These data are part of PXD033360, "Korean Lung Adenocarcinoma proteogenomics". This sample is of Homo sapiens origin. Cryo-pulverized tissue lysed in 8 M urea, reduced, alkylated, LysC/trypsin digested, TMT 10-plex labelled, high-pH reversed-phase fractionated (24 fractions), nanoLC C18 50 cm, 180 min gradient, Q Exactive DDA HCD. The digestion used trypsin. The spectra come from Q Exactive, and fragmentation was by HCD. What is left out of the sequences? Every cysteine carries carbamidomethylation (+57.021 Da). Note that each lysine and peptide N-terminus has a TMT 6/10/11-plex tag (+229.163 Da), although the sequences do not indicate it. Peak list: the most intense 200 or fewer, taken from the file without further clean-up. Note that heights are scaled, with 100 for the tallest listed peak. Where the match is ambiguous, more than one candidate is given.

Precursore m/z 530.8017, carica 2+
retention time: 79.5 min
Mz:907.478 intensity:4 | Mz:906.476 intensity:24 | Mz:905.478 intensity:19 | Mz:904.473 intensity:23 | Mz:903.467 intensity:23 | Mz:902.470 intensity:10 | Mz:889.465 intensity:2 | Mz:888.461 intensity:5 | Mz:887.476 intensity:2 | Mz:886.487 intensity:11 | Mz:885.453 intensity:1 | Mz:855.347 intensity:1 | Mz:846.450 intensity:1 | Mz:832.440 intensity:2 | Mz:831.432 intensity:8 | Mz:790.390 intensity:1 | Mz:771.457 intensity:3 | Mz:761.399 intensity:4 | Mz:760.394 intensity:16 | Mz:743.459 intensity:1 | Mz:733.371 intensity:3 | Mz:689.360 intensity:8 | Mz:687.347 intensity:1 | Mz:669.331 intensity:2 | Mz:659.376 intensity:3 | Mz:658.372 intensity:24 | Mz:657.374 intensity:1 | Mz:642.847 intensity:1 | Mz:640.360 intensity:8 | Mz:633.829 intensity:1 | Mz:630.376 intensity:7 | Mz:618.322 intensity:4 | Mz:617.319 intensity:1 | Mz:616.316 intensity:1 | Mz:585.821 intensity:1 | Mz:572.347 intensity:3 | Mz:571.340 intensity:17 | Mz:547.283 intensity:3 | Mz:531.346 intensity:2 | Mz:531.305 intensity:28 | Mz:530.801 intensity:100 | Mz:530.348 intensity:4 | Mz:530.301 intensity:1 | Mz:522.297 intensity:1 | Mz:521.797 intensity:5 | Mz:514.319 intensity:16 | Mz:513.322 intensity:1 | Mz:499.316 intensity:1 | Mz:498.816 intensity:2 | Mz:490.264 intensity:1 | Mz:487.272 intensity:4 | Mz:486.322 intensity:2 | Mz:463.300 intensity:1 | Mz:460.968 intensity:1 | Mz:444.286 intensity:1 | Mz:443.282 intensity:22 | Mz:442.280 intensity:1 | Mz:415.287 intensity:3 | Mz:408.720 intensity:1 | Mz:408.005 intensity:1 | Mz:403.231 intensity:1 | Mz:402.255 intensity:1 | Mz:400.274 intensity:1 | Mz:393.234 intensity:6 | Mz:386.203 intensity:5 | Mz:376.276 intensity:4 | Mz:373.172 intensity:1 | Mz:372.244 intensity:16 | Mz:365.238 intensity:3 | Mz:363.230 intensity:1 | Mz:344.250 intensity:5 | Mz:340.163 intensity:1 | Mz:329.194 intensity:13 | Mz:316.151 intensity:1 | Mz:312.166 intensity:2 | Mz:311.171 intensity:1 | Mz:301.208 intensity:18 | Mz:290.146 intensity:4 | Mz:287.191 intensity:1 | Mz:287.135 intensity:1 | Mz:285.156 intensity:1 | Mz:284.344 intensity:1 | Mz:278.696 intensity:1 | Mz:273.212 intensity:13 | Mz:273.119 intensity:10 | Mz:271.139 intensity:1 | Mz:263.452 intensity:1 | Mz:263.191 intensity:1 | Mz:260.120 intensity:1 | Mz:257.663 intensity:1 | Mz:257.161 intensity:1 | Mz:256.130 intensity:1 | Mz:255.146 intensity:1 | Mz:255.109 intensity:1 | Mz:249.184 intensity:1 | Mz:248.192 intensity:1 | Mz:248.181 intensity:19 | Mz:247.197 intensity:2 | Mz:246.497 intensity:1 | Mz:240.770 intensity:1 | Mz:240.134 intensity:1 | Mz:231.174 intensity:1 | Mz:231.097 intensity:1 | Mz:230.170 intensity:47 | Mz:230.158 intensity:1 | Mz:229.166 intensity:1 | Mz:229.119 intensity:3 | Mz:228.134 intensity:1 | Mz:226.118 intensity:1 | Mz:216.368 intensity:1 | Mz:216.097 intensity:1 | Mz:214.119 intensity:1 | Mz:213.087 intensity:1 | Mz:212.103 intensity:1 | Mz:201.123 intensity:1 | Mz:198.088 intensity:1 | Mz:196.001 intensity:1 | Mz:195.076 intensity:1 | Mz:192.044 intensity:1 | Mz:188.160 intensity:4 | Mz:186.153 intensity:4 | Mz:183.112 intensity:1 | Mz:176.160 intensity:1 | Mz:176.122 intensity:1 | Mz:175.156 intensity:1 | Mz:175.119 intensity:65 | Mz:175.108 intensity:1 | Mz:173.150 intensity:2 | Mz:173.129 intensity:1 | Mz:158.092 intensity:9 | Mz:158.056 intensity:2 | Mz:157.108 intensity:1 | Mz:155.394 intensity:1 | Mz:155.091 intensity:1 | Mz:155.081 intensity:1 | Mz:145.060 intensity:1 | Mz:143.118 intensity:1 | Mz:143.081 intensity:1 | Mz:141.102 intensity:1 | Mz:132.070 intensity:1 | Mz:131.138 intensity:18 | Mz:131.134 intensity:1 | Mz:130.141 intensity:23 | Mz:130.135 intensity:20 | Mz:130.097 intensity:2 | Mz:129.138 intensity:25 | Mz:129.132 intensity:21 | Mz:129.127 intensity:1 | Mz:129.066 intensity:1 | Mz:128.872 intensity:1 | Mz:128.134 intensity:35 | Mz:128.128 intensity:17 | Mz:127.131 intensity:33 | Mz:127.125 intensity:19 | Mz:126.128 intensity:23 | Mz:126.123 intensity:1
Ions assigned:
175.119 y1 +R
290.146 y2 +D
403.231 y3 +L
490.264 y4 +S
547.283 y5 +G
618.322 y6 +A
689.360 y7 +A
760.394 y8 +A
301.208 b1 +A
372.244 b2 +A
443.282 b3 +A
514.319 b4 +A
571.340 b5 +G
658.372 b6 +S
771.457 b7 +L
886.487 b8 +D
157.108 y1-18
158.092 y1-17
273.119 y2-17
386.203 y3-17
640.360 b6-18
273.212 a1
344.250 a2
415.287 a3
486.322 a4
630.376 a6
743.459 a7
521.797 p-18^2
530.801 p^2
129.066 int(AG)
143.081 int(AA)
145.060 int(GS)
173.129 int(SL-28)
183.112 int(SL-18)
198.088 int(AGS-18)
201.123 int(SL)
214.119 int(AAA)
216.097 int(AGS)
229.119 int(LD)
271.139 int(AAAG)
287.135 int(AAGS)
316.151 int(SLD)
373.172 int(GSLD)
230.170 whole tag
126.123 tag reporter
126.128 tag reporter
127.125 tag reporter
127.131 tag reporter
128.128 tag reporter
128.134 tag reporter
129.127 tag reporter
129.132 tag reporter
129.138 tag reporter
130.135 tag reporter
130.141 tag reporter
131.134 tag reporter
131.138 tag reporter
176.122 y1 M+1
231.174 whole tag M+1
444.286 b3 M+1
522.297 p-18^2 M+1
531.305 p^2 M+1
572.347 b5 M+1
659.376 b6 M+1
761.399 y8 M+1
Proposed peptides:
- AAAAGSLDR (99%)
Modified residues: only the fixed ones; Monoisotopic mass: 1059.5876 Da; Error: +1.2 ppm; Residues the ladder does not order: none